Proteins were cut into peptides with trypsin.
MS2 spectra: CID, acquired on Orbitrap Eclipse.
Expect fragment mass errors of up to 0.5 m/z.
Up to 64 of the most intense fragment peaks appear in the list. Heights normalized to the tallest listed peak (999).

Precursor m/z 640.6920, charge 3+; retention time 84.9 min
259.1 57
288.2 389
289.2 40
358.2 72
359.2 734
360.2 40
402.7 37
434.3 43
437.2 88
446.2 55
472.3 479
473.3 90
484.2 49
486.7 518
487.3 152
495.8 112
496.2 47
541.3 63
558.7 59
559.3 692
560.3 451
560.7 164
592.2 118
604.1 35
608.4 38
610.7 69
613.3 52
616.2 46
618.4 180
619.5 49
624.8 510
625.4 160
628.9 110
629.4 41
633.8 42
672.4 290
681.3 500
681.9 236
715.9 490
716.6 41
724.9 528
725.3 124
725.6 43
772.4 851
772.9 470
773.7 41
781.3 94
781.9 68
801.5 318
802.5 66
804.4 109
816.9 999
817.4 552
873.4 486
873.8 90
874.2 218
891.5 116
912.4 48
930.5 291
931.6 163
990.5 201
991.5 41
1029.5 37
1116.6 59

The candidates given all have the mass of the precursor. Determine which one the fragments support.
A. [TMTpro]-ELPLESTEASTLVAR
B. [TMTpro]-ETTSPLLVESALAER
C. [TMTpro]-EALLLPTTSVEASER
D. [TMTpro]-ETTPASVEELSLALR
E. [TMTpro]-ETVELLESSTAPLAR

D ([TMTpro]-ETTPASVEELSLALR). Matched fragment ions of the b and y series: 3 for A, 3 for B, 2 for C, 14 for D and 6 for E.

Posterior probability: 0.99
Interpreted peaks: y2 (288.2), y3 (359.2), y3 isotope (360.2), b1 (434.3), y4 (472.3), y4 isotope (473.3), b7-H2O^2 (486.7), b7^2 (495.8), y5-H2O (541.3), y5 (559.3), b8^2 (560.7), a3 (608.4), b3-H2O (618.4), b3-H2O isotope (619.5), b9^2 (624.8), y12-H2O^2 (633.8), y6 (672.4), b10^2 (681.3), b11-H2O^2 (715.9), b11^2 (724.9), b12-H2O^2 (772.4), b12^2 (781.3), y7 (801.5), y7 isotope (802.5), b5 (804.4), b13^2 (816.9), b14^2 (873.8), b6 (891.5), y8 (930.5), y8 isotope (931.6), b7 (990.5), b7 isotope (991.5), y9 (1029.5), y10 (1116.6)